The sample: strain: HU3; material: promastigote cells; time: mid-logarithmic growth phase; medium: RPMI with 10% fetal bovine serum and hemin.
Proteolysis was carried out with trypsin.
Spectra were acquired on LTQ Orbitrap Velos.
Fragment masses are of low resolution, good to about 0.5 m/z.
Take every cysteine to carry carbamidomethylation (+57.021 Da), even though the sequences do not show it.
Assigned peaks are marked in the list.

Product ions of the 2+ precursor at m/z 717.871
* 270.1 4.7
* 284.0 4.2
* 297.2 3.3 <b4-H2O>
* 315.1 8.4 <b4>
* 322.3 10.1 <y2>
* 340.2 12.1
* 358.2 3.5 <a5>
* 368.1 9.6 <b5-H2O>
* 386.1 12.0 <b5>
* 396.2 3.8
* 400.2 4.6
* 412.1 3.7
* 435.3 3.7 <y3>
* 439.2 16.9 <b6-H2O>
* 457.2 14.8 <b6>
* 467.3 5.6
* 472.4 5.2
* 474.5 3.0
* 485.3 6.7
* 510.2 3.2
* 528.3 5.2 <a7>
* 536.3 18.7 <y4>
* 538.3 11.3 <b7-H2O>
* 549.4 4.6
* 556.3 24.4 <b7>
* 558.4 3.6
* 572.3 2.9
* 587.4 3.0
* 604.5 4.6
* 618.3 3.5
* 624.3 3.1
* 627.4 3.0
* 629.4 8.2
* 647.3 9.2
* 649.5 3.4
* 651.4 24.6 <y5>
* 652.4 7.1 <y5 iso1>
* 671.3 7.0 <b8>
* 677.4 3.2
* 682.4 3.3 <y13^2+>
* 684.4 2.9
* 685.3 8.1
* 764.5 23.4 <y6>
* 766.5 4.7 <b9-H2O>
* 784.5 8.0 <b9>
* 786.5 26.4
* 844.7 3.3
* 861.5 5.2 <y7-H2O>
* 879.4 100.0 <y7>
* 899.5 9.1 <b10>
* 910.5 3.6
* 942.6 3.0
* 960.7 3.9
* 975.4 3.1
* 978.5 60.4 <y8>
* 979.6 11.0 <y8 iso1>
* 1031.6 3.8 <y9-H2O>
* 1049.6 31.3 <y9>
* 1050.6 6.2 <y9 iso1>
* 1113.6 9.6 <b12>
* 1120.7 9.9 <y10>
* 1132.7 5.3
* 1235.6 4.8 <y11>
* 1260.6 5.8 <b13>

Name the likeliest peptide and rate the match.
AGADAAVDLDTLFR, high, 99%

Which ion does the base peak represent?
The identity of the m/z 879.4 peak is y7: the last 7 residues (DLDTLFR), charge 1+.

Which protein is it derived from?
5-methyltetrahydropteroyltriglutamate--homocysteine S-methyltransferase (LDBPK_310010, E9BMC4), residues 88 to 101 (shared; other genes: 3).

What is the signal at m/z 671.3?
The ion b8 accounts for m/z 671.3: the first 8 residues (AGADAAVD), charge 1+.